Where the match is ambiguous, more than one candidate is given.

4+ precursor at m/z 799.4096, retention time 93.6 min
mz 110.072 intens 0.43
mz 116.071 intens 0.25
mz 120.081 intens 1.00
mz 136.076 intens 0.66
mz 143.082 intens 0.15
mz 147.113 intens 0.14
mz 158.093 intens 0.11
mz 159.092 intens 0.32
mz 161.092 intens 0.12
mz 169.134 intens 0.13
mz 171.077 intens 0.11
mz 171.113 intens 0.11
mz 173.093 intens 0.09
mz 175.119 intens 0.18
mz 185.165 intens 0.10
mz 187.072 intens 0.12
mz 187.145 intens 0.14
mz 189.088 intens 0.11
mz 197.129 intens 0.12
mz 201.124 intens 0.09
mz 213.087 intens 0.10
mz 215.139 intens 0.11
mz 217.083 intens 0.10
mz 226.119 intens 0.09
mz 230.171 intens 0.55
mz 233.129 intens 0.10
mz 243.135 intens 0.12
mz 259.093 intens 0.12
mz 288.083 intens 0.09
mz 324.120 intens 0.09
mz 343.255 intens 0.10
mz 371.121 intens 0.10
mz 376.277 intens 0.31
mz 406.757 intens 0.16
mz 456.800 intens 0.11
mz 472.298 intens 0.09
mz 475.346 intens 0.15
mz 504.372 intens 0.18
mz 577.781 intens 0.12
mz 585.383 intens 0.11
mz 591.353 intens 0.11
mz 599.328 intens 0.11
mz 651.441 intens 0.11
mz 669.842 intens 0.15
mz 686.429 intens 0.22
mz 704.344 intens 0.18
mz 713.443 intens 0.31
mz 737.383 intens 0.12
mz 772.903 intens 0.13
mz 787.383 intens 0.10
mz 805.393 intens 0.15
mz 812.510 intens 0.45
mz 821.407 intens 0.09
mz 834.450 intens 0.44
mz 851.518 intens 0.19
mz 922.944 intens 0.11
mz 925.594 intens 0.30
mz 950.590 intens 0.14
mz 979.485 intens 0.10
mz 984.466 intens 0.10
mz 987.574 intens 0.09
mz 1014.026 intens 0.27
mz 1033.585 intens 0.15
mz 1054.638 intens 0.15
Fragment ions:
136.076: Imm-Y
158.093: y1-NH3+
175.119: y1+
230.171: tag ion
343.255: b1+
456.800: b4++
591.353: b7++
821.407: y7+
834.450: b11++
984.466: y8+
1014.026: b14++
Assignment: [+229.1629]-LPDK[+229.1629]PGDEELDMLDLAYELTDTSR 0.90
Backbone bonds with an ion: 8 of 23; Protein: Adrenodoxin-like protein 2, mitochondrial (Fdx2, Q8SZA8); Measured neutral mass: 3193.609 Da; Order not fixed by the main ion series: P2-K4, P5-D7, E8-D11, M12-D14, L15-A16, E18-S23

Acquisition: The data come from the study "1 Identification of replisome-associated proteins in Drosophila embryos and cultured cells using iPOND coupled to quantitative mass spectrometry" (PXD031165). The material is from Drosophila melanogaster. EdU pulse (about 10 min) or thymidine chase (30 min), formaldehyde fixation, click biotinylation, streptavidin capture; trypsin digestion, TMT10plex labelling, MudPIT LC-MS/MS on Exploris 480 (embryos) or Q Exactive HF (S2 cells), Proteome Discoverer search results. Experimental condition: extract: iPOND streptavidin pull-down of EdU-labelled nascent chromatin; multiplexed conditions: EdU pulse and thymidine chase replicates. The protein sample was treated with trypsin for digestion. These are HCD spectra.